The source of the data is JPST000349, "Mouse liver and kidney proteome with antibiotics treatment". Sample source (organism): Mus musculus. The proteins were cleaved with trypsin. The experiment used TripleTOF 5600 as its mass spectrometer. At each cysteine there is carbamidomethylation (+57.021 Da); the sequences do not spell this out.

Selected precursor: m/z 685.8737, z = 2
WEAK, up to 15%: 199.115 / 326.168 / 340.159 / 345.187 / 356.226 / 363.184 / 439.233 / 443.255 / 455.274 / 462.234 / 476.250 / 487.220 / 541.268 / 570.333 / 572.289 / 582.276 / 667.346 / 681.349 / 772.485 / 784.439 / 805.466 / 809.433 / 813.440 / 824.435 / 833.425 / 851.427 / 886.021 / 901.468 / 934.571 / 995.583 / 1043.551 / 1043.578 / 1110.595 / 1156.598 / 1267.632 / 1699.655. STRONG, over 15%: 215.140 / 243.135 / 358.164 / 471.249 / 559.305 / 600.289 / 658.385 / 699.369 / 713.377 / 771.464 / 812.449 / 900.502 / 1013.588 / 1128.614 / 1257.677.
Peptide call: IEDLELVPVESK
Assignment confidence: confident
Elemental formula: C61H103N13O22
Calculated mass: 1369.7341 Da
Explained intensity: 72%
Bonds covered: 8 of 11
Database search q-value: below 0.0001
Protein's organism: Mus musculus
Observed mass: 1369.733 Da
Peak identities: 215.140 (a2), 243.135 (b2), 358.164 (b3), 363.184 (y3), 443.255 (a4), 471.249 (b4), 559.305 (y5), 582.276 (b5-18), 600.289 (b5), 658.385 (y6), 713.377 (b6), 771.464 (y7), 812.449 (b7), 900.502 (y8), 995.583 (y9-18), 1013.588 (y9), 1110.595 (y10-18), 1128.614 (y10), 1257.677 (y11)